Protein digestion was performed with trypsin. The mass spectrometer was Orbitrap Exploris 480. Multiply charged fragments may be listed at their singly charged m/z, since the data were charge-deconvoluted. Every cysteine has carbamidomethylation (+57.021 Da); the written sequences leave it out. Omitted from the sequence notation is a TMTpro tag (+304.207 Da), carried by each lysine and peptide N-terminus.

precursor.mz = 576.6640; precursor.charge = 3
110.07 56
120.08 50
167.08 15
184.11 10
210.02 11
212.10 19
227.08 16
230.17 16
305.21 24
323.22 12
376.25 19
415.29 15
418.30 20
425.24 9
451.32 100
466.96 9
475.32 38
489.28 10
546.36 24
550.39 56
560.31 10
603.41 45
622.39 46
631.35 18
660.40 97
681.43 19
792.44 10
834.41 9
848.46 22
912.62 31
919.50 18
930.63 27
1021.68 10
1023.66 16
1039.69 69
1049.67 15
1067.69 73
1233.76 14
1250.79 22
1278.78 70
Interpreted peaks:
y1	451.32
y2	550.39
y3	681.43
b1	418.30
b2	546.36
b3	660.40
b5	848.46
b6	919.50
whole tag	305.21
Best candidate: LQNMGAQMVK
Confidence: very high
Mods: only the fixed ones | Chemical formula: C62[13C]14H132N16[15N]4O20S2 | Calculated mass: 1726.9719 Da | Precursor mass error: -1.0 ppm | Backbone bonds with an ion: 8 of 9 | Precursor neutral mass: 1726.970 Da | Order taken from the database: M4-G5